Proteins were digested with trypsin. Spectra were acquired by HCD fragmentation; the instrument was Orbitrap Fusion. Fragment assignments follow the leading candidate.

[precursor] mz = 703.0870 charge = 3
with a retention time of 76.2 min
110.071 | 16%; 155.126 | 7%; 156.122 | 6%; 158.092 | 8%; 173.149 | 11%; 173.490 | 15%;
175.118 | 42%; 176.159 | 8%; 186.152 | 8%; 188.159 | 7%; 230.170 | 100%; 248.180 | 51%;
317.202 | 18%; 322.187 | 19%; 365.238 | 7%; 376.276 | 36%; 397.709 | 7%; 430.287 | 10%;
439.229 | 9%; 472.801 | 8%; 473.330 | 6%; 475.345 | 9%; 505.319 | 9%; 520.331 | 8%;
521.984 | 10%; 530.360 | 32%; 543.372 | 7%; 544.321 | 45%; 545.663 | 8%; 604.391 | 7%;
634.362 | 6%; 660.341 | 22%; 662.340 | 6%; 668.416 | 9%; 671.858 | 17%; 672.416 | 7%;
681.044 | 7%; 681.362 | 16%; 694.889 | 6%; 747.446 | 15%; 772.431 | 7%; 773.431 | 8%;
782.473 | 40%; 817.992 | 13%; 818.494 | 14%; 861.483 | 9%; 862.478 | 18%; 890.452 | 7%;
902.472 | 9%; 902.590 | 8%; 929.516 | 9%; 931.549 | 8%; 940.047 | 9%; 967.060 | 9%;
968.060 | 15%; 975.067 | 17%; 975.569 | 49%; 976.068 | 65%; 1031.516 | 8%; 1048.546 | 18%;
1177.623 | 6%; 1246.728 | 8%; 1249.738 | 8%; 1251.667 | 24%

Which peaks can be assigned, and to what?
230.170 -> whole tag | 544.321 -> y5 | 175.118 -> y1 | 782.473 -> b7 2+ | 530.360 -> b3 2+ | 1048.546 -> y9 | 818.494 -> b8 2+ iso1 | 817.992 -> b8 2+ | 668.416 -> b5 2+ | 931.549 -> b10 2+ | 1031.516 -> y9-NH3 | 158.092 -> y1-NH3 | 772.431 -> y7

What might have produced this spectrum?
[TMT6plex]-K[TMT6plex]K[TMT6plex]DFELN[Deamidated]ALNAR (confidence 0.99)

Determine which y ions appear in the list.
y1, y5, y7 and y9.

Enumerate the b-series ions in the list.
b3, b5, b7, b8 and b10.

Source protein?
Myosin-7 (MYH7, P79293), residues 1082 to 1093; it is shared, with other genes numbering 16.

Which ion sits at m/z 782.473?
m/z 782.473, ion b7 2+, the first 7 residues (KKDFELN), charge 2+.